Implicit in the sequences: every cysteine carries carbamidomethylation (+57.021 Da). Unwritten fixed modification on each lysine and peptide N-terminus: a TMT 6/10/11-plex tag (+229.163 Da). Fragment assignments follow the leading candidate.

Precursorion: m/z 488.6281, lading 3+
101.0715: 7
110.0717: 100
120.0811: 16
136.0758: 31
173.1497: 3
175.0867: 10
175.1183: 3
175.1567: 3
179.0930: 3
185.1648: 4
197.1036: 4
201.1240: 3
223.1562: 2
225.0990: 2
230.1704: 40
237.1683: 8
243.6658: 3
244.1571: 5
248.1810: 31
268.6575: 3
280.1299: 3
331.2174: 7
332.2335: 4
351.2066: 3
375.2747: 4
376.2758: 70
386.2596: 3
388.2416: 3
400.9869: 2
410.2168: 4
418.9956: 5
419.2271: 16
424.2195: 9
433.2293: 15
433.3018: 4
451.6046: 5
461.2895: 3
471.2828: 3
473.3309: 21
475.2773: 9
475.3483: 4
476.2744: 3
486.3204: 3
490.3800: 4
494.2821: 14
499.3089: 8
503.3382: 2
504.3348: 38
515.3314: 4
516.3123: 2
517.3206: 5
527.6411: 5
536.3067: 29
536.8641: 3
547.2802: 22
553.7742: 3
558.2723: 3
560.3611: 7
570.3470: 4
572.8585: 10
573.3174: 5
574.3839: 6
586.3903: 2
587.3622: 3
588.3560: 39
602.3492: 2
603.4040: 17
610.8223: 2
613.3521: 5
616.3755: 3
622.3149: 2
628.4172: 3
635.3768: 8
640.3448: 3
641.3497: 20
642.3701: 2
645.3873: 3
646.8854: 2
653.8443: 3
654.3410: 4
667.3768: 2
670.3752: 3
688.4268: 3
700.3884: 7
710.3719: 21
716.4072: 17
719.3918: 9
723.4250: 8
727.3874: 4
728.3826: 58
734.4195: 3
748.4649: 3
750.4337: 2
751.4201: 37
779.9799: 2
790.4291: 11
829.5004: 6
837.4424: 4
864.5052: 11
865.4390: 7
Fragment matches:
* 376.2758 = y1
* 536.3067 = y2
* 268.6575 = y2^2
* 635.3768 = y3
* 748.4649 = y4
* 331.2174 = b1
* 388.2416 = b2
* 475.2773 = b3
* 588.3560 = b4
* 716.4072 = b5
* 829.5004 = b6
* 570.3470 = b4-H2O
* 560.3611 = a4
* 101.0715 = Q immonium
* 230.1704 = cleaved tag
Putative IDs:
1. TGSLQLVCK (high, 99%)
Modified residues: only the fixed ones | Elemental formula: C58[13C]8H116N14[15N]2O18S | Backbone bonds with an ion: 8 of 8 | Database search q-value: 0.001 | Protein's organism: Rattus norvegicus

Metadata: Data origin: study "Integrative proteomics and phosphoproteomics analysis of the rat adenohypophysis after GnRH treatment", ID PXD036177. Species: Rattus norvegicus. The sample: material: adenohypophysis; multiplexed conditions: negative control and GnRH (gonadorelin) treated. Peptides were generated by digestion with trypsin. The instrument was Q Exactive HF, and the fragmentation method was HCD.